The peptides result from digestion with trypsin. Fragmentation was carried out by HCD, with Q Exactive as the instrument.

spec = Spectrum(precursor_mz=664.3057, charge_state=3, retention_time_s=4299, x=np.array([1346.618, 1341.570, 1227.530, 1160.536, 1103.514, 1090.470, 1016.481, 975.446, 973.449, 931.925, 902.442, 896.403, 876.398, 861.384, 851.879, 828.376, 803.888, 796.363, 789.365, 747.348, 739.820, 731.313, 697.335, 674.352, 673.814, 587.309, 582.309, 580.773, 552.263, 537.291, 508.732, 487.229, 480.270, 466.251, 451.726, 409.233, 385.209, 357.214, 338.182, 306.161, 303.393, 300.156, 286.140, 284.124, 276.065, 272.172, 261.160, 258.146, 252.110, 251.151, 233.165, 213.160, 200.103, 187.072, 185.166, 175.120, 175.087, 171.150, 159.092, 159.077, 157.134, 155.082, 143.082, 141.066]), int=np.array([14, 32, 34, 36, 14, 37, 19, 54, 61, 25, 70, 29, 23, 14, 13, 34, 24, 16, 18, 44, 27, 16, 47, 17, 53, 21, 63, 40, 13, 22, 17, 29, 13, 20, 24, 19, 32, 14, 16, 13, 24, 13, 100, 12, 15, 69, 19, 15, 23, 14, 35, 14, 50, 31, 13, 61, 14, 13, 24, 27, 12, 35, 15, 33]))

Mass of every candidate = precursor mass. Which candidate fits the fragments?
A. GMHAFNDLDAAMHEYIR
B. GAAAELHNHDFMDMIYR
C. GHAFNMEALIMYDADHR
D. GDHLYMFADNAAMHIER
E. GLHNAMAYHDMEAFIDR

Which one? B, GAAAELHNHDFMDMIYR. Matched b and y ions by option: 1 for A, 15 for B, 1 for C, 1 for D and 1 for E.

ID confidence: near certain, 99%
What each peak is: y1 = 175.120; b3 = 200.103; y2 = 338.182; internal AAEL = 385.209; b10++ = 508.732; y4 = 582.309; y5 = 697.335; y11-NH3++ = 731.313; y11++ = 739.820; b8-NH3 = 747.348; y12++ = 796.363; y6 = 828.376; y13-H2O++ = 851.879; y14++ = 896.403; y15++ = 931.925; y7 = 975.446; y8 = 1090.470; y9 = 1227.530; y10 = 1341.570